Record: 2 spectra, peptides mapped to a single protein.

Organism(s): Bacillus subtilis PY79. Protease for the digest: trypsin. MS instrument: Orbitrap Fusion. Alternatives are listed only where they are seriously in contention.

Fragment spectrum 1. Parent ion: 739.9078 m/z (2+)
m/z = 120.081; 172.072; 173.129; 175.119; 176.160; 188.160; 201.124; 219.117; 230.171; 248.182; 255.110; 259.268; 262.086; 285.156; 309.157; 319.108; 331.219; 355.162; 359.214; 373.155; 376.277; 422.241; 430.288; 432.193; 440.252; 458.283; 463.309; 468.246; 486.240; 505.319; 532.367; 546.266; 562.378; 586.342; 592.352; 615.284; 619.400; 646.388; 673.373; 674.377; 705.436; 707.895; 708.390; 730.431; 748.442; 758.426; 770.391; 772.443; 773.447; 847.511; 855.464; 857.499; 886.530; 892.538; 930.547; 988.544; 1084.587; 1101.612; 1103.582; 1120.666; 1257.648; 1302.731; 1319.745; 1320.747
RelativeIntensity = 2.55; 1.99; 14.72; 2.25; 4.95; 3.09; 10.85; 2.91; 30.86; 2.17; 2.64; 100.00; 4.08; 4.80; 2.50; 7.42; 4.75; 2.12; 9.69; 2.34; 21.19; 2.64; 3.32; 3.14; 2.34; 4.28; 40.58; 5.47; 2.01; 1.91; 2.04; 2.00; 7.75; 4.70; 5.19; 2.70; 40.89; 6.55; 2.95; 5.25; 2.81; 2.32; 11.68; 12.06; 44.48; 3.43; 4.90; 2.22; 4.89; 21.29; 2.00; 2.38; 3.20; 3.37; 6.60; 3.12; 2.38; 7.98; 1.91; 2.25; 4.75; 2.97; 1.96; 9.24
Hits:
- SLLGNM(ox)VEGVSK(tmt) | 99%
Labelled peaks:
  172.072 GN internal
  173.129 a2
  201.124 b2
  230.171 cleaved tag
  262.086 NM(ox) internal
  285.156 LGN internal
  319.108 GNM(ox) internal
  376.277 y1
  432.193 LGNM(ox) internal
  463.309 y2
  468.246 b5-NH3
  562.378 y3
  615.284 b6-NH3
  619.400 y4
  730.431 y5-H2O
  748.442 y5
  847.511 y6
  930.547 y7-CH4SO
  1101.612 y9-CH4SO

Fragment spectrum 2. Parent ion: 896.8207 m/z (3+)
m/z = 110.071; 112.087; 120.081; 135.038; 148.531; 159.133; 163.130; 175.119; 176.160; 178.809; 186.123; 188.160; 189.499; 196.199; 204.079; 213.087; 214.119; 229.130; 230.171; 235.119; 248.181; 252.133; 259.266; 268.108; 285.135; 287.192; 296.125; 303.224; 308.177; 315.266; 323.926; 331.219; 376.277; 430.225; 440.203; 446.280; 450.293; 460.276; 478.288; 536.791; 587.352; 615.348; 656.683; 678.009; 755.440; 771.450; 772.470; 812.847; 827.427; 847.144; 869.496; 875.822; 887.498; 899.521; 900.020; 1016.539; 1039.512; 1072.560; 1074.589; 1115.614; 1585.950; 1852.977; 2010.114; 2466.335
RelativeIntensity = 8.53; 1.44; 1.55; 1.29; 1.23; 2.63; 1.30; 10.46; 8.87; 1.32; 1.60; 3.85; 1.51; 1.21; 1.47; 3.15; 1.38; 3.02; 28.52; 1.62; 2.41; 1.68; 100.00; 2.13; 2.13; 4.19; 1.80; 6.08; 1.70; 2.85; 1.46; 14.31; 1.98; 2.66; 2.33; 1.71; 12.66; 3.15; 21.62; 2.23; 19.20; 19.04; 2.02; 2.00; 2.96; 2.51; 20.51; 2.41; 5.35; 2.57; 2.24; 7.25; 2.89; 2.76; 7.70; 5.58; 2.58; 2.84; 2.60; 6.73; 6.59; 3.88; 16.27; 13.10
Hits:
- (tmt)-TFHPDM(ox)EIK(tmt)VEDNVLTVAR | 99%
Labelled peaks:
  110.071 immonium H
  112.087 immonium R-NH3
  120.081 immonium F
  175.119 y1
  186.123 NV-CO internal
  213.087 PD internal
  214.119 NV internal
  229.130 y2-NH3
  230.171 cleaved tag
  235.119 HP internal
  285.135 FH internal
  303.224 a1
  308.177 b3²⁺
  331.219 b1
  450.293 a2
  460.276 b2-H2O
  478.288 b2
  587.352 a3
  615.348 b3
  755.440 y7-NH3
  772.470 y7
  827.427 b5
  887.498 y8
  1016.539 y9
  1039.512 b7-CH4SO
  1115.614 y10
  1585.950 y12
  2010.114 y16-CH4SO

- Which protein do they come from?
  Large ribosomal subunit protein uL6 (rplF, P46898).

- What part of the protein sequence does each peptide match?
  TFHPDMEIKVEDNVLTVAR (37-55), SLLGNMVEGVSK (71-82).

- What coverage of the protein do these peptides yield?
  The protein has 179 residues and they cover 31 of them (17%).